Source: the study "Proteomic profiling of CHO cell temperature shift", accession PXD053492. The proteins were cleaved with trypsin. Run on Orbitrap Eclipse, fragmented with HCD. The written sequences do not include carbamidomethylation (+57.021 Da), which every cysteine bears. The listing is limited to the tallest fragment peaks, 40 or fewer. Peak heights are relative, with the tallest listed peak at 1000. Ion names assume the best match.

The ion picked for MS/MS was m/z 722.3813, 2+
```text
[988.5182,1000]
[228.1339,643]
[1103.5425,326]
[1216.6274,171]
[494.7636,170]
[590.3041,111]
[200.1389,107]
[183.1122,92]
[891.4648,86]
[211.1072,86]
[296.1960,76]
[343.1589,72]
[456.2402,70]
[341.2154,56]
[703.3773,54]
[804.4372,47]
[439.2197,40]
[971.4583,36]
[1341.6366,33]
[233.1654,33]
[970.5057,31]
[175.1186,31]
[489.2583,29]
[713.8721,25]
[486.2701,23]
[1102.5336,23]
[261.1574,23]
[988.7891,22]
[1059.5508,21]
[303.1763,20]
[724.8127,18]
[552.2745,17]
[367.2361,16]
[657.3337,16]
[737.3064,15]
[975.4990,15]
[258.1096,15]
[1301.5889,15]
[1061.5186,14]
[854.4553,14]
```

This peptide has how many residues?
12 amino acid residues.

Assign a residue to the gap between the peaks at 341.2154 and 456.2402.
The residue matching the gap of 115.0248 is aspartate (D), residue mass 115.0269.

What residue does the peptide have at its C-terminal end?
Arginine, i.e. R.

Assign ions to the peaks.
[(988.5182, "y8"), (228.1339, "b2"), (1103.5425, "y9"), (1216.6274, "y10"), (494.7636, "y8²⁺"), (590.3041, "y4"), (200.1389, "a2"), (891.4648, "y7"), (211.1072, "b2-NH3"), (343.1589, "int NID"), (456.2402, "b4"), (341.2154, "b3"), (703.3773, "y5"), (804.4372, "y6"), (439.2197, "b4-NH3"), (970.5057, "y8-H2O"), (175.1186, "y1"), (489.2583, "y3"), (713.8721, "parent-NH3²⁺"), (303.1763, "y2"), (552.2745, "y9²⁺"), (657.3337, "y11-NH3²⁺"), (854.4553, "b8")]

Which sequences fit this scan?
LNIDPSTITWQR (very strong)